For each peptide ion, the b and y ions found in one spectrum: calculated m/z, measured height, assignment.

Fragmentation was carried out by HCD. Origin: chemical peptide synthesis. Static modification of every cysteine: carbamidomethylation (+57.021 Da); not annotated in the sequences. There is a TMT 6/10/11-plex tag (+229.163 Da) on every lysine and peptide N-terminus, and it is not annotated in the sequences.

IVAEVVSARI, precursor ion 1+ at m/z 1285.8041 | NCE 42
288.203	3 "y2"
343.254	64 "b1"
359.240	3 "y3"
442.323	51 "b2"
446.272	3 "y4"
513.360	42 "b3"
545.341	2 "y5"
642.402	100 "b4"
644.409	5 "y6"
741.471	38 "b5"
773.452	2 "y7"
840.539	14 "b6"
927.571	6 "b7"
1154.709	2 "b9"

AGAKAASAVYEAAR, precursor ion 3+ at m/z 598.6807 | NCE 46
175.119	100 "y1"
246.156	8 "y2"
301.207	23 "b1"
317.193	38 "y3"
358.229	9 "b2"
393.766	14 "b4++"
429.284	19 "b5++"
446.236	6 "y4"
464.803	22 "b6++"
508.319	60 "b7++"
543.837	81 "b8++"
593.371	44 "b9++"
609.299	12 "y5"
674.903	10 "b10++"
683.388	3 "y11++"
708.367	7 "y6"
739.424	7 "b11++"
747.417	7 "y13++"
779.405	8 "y7"
866.437	10 "y8"
937.474	11 "y9"
1008.511	11 "y10"
1086.667	2 "b8"

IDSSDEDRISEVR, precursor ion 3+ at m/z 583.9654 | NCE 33
175.119	22 "y1"
274.187	63 "y2"
343.254	4 "b1"
380.227	32 "y6++"
437.741	33 "y7++"
458.281	16 "b2"
490.262	12 "y4"
502.262	46 "y8++"
545.313	3 "b3"
574.275	11 "b8++"
603.346	13 "y5"
630.817	1 "b9++"
632.345	6 "b4"
646.807	26 "y11++"
674.333	6 "b10++"
704.321	10 "y12++"
738.854	100 "b11++"
747.372	36 "b5"
788.389	15 "b12++"
876.415	13 "b6"
991.442	13 "b7"

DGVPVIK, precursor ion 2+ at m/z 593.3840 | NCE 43
345.197	59 "b1"
376.276	65 "y1"
402.219	100 "b2"
489.360	49 "y2"
501.287	78 "b3"
588.428	10 "y3"
598.340	12 "b4"
685.481	84 "y4"
697.408	21 "b5"
784.549	2 "y5"
810.492	5 "b6"
841.571	11 "y6"

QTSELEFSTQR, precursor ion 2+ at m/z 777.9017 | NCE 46
175.119	73 "y1"
303.178	12 "y2"
358.229	53 "b1"
404.225	9 "y3"
459.276	23 "b2"
491.257	11 "y4"
546.308	26 "b3"
638.326	22 "y5"
675.351	100 "b4"
767.368	4 "y6"
788.435	33 "b5"
880.452	8 "y7"
917.478	27 "b6"
1009.495	2 "y8"
1064.546	3 "b7"
1096.527	3 "y9"
1197.575	3 "y10"

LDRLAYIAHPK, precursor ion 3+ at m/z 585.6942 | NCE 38
237.168	3 "y2++"
305.697	8 "y3++"
307.695	4 "b3++"
343.254	2 "b1"
376.276	27 "y1"
399.755	2 "b5++"
458.281	4 "b2"
473.328	100 "y2"
479.290	2 "y6++"
481.287	11 "b6++"
537.829	11 "b7++"
573.348	26 "b8++"
610.387	5 "y3"
614.382	2 "b3"
641.877	19 "b9++"
649.401	7 "y9++"
681.424	6 "y4"
794.509	2 "y5"
798.503	6 "b5"
961.567	4 "b6"
1074.651	4 "b7"
1145.688	14 "b8"
1282.747	4 "b9"